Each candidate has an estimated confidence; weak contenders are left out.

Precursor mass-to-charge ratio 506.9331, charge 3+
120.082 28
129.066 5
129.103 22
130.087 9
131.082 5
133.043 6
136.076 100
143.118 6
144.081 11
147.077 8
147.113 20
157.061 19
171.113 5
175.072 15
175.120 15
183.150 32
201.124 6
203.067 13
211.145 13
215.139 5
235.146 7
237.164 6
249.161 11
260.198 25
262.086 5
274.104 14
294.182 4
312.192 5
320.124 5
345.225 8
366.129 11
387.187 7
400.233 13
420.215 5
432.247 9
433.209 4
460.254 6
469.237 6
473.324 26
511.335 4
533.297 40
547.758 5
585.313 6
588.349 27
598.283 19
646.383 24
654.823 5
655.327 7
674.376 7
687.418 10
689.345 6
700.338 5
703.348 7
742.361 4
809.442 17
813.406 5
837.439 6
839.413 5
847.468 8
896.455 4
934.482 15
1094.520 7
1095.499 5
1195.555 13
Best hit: IPITC[Carbamidomethyl]SC[Carbamidomethyl]VDGIRK
Est. probability: 0.99
Calculated mass: 1517.7694 Da | Precursor mass error: +5.3 ppm | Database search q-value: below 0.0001 | Observed mass: 1517.777 Da | Residues the ladder does not order: S6-C7, G10-R12
Peak labels: 147.113: y1+, 473.324: y4+, 237.164: y4++, 588.349: y5+, 687.418: y6+, 934.482: y8+, 1094.520: y9+, 547.758: y9++, 1195.555: y10+, 598.283: y10++, 654.823: y11++, 703.348: y12++, 469.237: y12+++, 211.145: b2+, 585.313: b5+, 129.103: y1-H2O+, 130.087: y1-NH3+, 183.150: a2+, 294.182: internal PIT-H2O, 312.192: internal PIT, 133.043: imm(C(cam)), 655.327: y11++ M+1

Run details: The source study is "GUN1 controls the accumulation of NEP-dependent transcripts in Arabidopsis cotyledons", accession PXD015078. The sample was obtained from Arabidopsis thaliana. Recorded for this sample: strain: Col-0; genotype: wild type; material: seedlings (cotyledons); treatment: none (no lincomycin); time: 6 days after sowing; extract: soluble protein fraction. The proteins had been digested by trypsin. Spectra from Q Exactive.